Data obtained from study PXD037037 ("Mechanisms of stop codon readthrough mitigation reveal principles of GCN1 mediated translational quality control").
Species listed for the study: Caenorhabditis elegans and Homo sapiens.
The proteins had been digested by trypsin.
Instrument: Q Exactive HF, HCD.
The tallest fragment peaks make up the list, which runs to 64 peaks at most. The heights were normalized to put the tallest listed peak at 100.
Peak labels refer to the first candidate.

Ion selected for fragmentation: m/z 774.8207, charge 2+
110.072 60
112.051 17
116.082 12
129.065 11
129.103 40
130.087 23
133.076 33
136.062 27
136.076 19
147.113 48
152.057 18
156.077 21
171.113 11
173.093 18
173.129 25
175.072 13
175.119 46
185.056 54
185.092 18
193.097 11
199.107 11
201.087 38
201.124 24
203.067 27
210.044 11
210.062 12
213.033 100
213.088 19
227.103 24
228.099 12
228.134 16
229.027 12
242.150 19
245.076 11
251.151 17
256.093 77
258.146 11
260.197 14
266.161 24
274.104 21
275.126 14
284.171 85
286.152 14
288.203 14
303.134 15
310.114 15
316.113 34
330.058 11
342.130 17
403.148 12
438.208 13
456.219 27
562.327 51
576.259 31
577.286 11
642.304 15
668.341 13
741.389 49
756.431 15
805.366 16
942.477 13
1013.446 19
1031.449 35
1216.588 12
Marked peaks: y1 +K at 147.11; y2 +H at 284.17; y4 +GN(deam) at 456.22; y5 +W at 642.30; y6 +Y at 805.37; y8 +PE at 1031.45; b2 +DS at 203.07; b3 +A at 274.10; b4 +E at 403.15; y1-H2O at 129.10; y1-NH3 at 130.09; y2-H2O at 266.16; y4-H2O at 438.21; y8-H2O at 1013.45; b2-H2O at 185.06; b3-H2O at 256.09; a2 at 175.07; GN(deam)H internal at 310.11; AED internal at 316.11; EDP internal at 342.13; immonium H at 110.07; immonium Y at 136.08
Candidate sequences:
- DSAEDPEYWGN(deam)HK (firm, 98%)
Modified residues: deamidation on N11 | Chemical formula: C67H89N17O26 | Monoisotopic mass: 1547.6165 Da | Bond coverage: 9 of 12 | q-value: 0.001 | Protein: Probable NADH dehydrogenase [ubiquinone] 1 beta subcomplex subunit 2, mitochondrial (ndub-2, Q20412) | Taxon: Caenorhabditis elegans